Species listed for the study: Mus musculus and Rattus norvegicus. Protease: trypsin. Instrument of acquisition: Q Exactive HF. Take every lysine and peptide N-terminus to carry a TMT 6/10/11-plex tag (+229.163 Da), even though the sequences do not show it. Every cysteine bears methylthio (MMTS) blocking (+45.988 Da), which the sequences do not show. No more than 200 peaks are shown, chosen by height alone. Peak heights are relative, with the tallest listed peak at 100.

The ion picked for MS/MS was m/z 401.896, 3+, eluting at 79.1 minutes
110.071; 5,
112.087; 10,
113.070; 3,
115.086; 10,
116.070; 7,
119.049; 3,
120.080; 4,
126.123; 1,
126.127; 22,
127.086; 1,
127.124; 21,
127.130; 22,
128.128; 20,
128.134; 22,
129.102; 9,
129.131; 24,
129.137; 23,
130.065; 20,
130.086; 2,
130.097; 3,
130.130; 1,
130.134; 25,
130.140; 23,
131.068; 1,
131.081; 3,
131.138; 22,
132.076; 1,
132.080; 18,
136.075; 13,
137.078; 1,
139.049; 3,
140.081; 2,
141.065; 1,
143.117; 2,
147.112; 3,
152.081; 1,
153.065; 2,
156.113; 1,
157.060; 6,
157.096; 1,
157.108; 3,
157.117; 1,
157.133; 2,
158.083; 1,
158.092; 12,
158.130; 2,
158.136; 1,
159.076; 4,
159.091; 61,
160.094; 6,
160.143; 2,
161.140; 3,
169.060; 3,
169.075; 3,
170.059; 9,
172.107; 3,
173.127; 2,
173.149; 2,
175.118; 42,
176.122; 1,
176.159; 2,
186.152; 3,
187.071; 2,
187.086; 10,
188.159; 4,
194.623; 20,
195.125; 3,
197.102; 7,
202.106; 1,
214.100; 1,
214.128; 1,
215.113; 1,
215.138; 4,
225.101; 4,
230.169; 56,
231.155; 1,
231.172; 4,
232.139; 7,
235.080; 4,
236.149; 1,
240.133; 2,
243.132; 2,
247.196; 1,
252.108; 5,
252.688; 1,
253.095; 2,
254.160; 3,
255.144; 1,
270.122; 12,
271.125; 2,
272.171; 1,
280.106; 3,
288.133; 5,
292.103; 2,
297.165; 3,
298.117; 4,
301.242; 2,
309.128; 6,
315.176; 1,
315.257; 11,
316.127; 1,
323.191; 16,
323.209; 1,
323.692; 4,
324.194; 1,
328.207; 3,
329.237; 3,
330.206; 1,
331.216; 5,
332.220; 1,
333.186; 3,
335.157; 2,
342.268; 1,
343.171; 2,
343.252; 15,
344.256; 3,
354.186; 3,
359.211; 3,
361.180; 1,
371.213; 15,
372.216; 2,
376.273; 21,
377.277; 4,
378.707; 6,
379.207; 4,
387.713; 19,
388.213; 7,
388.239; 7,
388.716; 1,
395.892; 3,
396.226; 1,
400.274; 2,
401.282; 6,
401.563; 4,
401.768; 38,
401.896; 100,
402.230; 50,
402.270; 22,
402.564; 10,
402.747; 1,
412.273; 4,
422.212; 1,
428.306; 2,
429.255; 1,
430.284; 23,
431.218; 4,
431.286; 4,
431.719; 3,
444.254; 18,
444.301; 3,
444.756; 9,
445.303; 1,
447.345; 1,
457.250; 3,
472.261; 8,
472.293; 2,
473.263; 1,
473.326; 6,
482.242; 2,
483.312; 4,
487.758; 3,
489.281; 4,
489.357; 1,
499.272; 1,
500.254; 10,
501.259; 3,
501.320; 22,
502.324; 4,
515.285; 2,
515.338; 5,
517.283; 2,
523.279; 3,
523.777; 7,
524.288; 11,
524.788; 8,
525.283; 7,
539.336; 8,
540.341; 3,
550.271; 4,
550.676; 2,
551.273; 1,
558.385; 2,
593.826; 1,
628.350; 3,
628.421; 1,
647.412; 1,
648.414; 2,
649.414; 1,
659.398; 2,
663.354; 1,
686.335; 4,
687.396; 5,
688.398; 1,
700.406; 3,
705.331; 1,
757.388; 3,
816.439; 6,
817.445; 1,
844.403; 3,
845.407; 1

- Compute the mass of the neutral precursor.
  1202.666 Da, i.e. (m/z − 1.00728) × 3.

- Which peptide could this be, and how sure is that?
  ISAWEGRR - 0.99

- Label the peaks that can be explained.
  401.896 [precursor³⁺]; 159.091 [Imm-W]; 230.169 [cleaved tag]; 402.230 [precursor³⁺ isotope]; 175.118 [y1]; 130.134 [reporter ion]; 129.131 [reporter ion]; 430.284 [b2]; 130.140 [reporter ion]; 129.137 [reporter ion]; 126.127 [reporter ion]; 127.130 [reporter ion]; 128.134 [reporter ion]; 131.138 [reporter ion]; 501.320 [b3]; 127.124 [reporter ion]; 128.128 [reporter ion]; 194.623 [y3²⁺]; 343.252 [b1]; 371.213 [y3-NH3]; 158.092 [y1-NH3]; 315.257 [a1]; 112.087 [Imm-R-NH3]; 402.564 [precursor³⁺ 2nd isotope]; 500.254 [y4-NH3]; 388.239 [y3]; 473.326 [a3]; 816.439 [b5]; 160.094 [Imm-W isotope]; 331.216 [y2]; 687.396 [b4]; 686.335 [y5-NH3]; 431.286 [b2 isotope]; 431.218 [y7²⁺]; 502.324 [b3 isotope]; 231.172 [cleaved tag isotope]; 483.312 [b3-H2O]; 412.273 [b2-H2O]; 395.892 [precursor-H2O³⁺]; 344.256 [b1 isotope]; 844.403 [y7-NH3]; 157.108 [y1-H2O]; 431.719 [y7²⁺ isotope]; 501.259 [y4-NH3 isotope]; 195.125 [y3²⁺ isotope]; 372.216 [y3-NH3 isotope]; 517.283 [y4]; 343.171 [int EGR]; 515.285 [b7²⁺]; 422.212 [y7-H2O²⁺]; 817.445 [b5 isotope]; 499.272 [y4-H2O]; 332.220 [y2 isotope]; 845.407 [y7-NH3 isotope]; 688.398 [b4 isotope]; 130.130 [reporter ion]; 396.226 [precursor-H2O³⁺ isotope]; 176.122 [y1 isotope]; 126.123 [reporter ion]

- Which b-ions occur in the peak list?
  b1, b2, b3, b4, b5 and b7.

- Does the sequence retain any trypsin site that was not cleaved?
  1 altogether: after R7.